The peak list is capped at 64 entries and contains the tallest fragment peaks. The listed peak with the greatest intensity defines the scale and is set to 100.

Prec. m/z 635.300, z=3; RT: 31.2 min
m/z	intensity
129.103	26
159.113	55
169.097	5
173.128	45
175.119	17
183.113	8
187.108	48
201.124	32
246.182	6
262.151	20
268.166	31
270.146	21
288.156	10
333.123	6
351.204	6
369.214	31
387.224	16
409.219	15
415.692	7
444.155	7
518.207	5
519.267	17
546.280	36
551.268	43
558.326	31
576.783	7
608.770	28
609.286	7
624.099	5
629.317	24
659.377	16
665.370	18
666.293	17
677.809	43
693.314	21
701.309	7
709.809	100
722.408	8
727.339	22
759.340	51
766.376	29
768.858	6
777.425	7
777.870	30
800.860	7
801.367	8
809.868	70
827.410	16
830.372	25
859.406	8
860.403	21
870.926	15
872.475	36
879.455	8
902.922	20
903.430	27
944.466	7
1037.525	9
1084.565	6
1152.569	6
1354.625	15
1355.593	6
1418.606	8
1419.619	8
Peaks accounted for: a2 (159.113); b2-H2O (169.097); VT-CO internal (173.128); y1 (175.119); VT-H2O internal (183.113); b2 (187.108); VT internal (201.124); y2 (262.151); b3-H2O (268.166); SVT-H2O internal (270.146); SVT internal (288.156); b4-H2O (369.214); b4 (387.224); y3 (409.219); y6 2+ (415.692); y9-CH4SO 2+ (519.267); y4 (546.280); y9 2+ (551.268); y5-CH4SO (629.317); y11 2+ (666.293); y12-CH4SO 2+ (677.809); y5 (693.314); y12 2+ (709.809); y13 2+ (759.340); y6-CH4SO (766.376); y14-CH4SO 2+ (777.870); y14-H2O 2+ (800.860); y14-H2O 2+ 13C (801.367); y14 2+ (809.868); y6 (830.372); y15 2+ (859.406); b9 (860.403); y7-CH4SO (879.455); y16 2+ (902.922); y16 2+ 13C (903.430); y9-CH4SO (1037.525); y12 (1418.606); y12 13C (1419.619)
Interpretation: VSVTVSDDGTLHM[Oxidation]HFSR
Chance of being right: 0.90
Calculated mass: 1902.8894 Da
Backbone bonds with an ion: 14 of 16
Order not fixed by the main ion series: T10-L11

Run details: Sample species: Homo sapiens. Cleavage enzyme: trypsin. Spectra were acquired by HCD fragmentation.